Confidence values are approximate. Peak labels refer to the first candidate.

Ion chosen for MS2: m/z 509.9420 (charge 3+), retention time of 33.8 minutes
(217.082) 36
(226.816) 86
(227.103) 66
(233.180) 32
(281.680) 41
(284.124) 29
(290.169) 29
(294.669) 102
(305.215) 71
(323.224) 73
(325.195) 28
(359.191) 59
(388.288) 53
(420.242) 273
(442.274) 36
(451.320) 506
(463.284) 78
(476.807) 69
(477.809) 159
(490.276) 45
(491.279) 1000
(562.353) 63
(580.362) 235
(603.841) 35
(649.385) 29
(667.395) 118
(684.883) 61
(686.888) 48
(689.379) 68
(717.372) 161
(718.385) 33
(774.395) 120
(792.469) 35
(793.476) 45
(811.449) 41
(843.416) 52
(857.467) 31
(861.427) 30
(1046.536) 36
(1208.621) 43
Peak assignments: 451.32: y1, 580.36: y2, 667.40: y3, 811.45: y5, 420.24: b1, 491.28: b2, 717.37: b4, 774.40: b5, 861.43: b6, 562.35: y2-H2O, 281.68: y2-H2O^2+, 649.39: y3-H2O, 325.20: y3-H2O^2+, 843.42: b6-H2O, 463.28: a2, 689.38: a4, 217.08: internal SE, 227.10: internal PE, 284.12: internal PEG, 305.22: cleaved tag
Rank 1: [+304.2071]-DAPEGSSEK[+304.2071]
Conf.: 99%
Elemental formula: C52[13C]14H108N12[15N]4O24 | Monoisotopic mass: 1526.8073 Da | Error: -2.1 ppm | Cleavages seen: 7 of 8 | From protein: Ribonuclease R (vacB, Q6MQN7) | Taxon: Bdellovibrio bacteriovorus | Measured neutral mass: 1526.804 Da | Residues whose order the peaks leave open: P3-E4

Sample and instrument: The origin of the sample is Bdellovibrio bacteriovorus HD100. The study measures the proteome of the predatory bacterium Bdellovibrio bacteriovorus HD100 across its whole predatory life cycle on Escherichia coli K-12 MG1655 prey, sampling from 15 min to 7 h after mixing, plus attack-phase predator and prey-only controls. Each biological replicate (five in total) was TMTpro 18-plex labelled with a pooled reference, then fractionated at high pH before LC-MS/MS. Experimental condition: strain: HD100 and K-12 MG1655; material: cell pellet; genotype: wild type; medium: Ca/HEPES buffer. Protease for the digest: trypsin. The data come from Orbitrap Fusion Lumos.